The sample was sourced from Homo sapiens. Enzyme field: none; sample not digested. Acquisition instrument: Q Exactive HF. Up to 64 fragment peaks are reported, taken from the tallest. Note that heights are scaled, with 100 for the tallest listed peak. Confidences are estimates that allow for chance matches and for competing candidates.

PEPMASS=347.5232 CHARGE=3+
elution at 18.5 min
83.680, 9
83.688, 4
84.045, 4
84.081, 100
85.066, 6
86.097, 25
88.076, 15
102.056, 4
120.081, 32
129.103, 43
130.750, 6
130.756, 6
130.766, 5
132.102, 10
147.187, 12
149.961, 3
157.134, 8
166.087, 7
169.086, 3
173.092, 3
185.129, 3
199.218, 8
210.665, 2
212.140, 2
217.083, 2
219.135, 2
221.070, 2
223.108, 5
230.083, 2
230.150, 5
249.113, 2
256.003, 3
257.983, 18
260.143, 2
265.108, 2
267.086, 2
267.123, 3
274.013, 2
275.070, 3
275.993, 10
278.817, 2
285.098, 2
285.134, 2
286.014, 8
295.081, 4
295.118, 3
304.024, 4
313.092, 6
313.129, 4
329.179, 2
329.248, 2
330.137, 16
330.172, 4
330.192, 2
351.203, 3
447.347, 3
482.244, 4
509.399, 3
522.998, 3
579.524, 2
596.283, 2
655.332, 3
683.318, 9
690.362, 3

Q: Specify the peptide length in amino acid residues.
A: A total of 9 residues.

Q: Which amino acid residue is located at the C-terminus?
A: It is phenylalanine (F).

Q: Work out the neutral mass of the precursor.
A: Neutral mass = 3 × (m/z − 1.00728) = 1039.548 Da.

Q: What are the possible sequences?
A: KTKSNMKGF, probability 99%

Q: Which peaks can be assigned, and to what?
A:
y(1)	166.087
y(2)	223.108
y(3)	351.203
y(4)	482.244
y(5)	596.283
y(6)	683.318
b(2)	230.150
b(6)	690.362
b(2)-H2O	212.140
immonium K-NH3	84.081
immonium F	120.081

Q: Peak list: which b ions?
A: b2 and b6.